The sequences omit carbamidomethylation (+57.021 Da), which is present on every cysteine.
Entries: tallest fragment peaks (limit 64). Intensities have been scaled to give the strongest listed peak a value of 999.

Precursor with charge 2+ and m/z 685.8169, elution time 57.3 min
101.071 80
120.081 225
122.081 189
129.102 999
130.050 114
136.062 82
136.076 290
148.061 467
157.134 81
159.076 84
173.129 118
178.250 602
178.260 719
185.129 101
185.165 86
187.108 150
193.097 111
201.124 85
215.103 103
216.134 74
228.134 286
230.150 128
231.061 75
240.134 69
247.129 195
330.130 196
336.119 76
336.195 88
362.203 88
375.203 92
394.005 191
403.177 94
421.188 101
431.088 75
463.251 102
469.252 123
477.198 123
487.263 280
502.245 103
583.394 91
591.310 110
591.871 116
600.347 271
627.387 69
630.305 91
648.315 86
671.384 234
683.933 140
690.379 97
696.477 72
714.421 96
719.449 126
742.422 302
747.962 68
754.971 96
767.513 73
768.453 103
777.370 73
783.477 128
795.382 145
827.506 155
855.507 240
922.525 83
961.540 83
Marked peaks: {"148.061": "y1 +E", "247.129": "y2 +V", "228.134": "b2 +VQ", "375.203": "b3 +F", "648.315": "b5 +SW", "795.382": "b6 +F", "130.050": "y1-H2O", "630.305": "b5-H2O", "777.370": "b6-H2O", "101.071": "imm Q", "120.081": "imm F"}
Sequence: VQFSWFVDDVE
Estimated confidence: very high, 99%
Formula: C65H87N13O20; Calculated mass: 1369.6190 Da; Error: +0.2 ppm; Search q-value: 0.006; Neutral mass: 1369.619 Da; Order not shown by the fragments: V1-Q2, S4-W5, V7-D9

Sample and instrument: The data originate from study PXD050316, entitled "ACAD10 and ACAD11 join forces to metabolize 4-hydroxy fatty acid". The sample material stems from Homo sapiens. Recorded for this sample: material: cell lysate affinity pull-down; extract: anti-HA pull-down. The protease here was Glu-C. Which instrument and fragmentation? Orbitrap Fusion Lumos and HCD.